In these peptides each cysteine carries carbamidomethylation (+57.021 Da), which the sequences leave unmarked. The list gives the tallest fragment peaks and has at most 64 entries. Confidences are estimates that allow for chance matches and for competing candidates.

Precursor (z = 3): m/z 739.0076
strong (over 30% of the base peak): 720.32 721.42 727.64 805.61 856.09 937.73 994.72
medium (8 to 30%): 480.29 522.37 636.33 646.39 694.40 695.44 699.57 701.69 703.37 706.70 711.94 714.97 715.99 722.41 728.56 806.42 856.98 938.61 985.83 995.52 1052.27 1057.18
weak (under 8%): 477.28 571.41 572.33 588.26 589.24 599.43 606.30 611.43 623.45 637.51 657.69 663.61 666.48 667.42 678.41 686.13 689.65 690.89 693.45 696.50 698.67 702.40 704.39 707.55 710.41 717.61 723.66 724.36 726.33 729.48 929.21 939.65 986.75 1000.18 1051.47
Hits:
* INNYTPDM[Oxidation]NREDVDYAIR	0.99
Elemental formula: C93H143N27O34S | Share of listed intensity explained: 37% | Observed mass: 2214.001 Da | Order not shown by the fragments: M8-D14, Y15-R18
Fragment annotation:
522.37,y4
588.26,b5-H2O
589.24,b5-NH3
606.30,b5
699.57,y11^2
701.69,y17^3
703.37,b6
805.61,y13^2
856.09,y14^2
937.73,y15^2
994.72,y16^2

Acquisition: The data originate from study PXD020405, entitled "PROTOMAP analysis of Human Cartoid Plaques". The sample was taken from Homo sapiens. Experimental condition: material: carotid atherosclerotic plaque tissue; clinical group: carotid atherosclerosis; method: SDS-PAGE in-gel tryptic digest, label-free LC-MS/MS; fraction: gel band 11. Enzymatic digestion was performed using trypsin. Frag. method: CID. Fragments were measured at unit resolution, so match them within 0.5 m/z.